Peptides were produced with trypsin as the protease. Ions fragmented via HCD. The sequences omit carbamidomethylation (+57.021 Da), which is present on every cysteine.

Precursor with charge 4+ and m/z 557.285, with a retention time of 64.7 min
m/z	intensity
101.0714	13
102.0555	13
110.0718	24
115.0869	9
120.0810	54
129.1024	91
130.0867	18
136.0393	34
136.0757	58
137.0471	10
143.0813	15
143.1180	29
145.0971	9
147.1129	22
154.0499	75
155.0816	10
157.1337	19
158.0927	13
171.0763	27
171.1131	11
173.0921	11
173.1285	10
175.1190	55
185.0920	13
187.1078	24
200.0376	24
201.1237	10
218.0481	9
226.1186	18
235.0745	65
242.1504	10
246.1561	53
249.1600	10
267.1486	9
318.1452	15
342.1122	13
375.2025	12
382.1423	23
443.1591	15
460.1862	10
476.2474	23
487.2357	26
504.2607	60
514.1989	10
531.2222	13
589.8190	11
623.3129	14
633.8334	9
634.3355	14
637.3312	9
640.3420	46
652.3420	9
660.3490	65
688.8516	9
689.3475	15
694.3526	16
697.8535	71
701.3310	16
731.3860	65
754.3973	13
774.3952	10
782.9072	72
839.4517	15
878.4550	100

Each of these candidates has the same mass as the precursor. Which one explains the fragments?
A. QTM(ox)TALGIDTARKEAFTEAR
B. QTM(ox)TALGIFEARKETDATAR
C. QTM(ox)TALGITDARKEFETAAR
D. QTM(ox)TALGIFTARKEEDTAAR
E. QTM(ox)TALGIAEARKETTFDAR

A; QTM(ox)TALGIDTARKEAFTEAR. Ion matches (b and y): 12 for A, 6 for B, 9 for C, 6 for D and 7 for E.

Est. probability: 99%
Fragment matches: a(1) 101.07, imm(E) 102.06, imm(F) 120.08, y(1)-NH3 158.09, y(1) 175.12, internal ALG 242.15, y(2) 246.16, y(3) 375.20, b(4)-H2O 460.19, y(4) 476.25, b(5)-H2O 531.22, y(10)++ 589.82, y(5) 623.31, y(11)++ 640.34, y(12)-H2O++ 688.85, y(12)-NH3++ 689.35, y(6) 694.35, y(12)++ 697.85, b(7)-H2O 701.33, y(13)++ 754.40, y(14)-NH3++ 774.40, y(14)++ 782.91, y(15)++ 839.45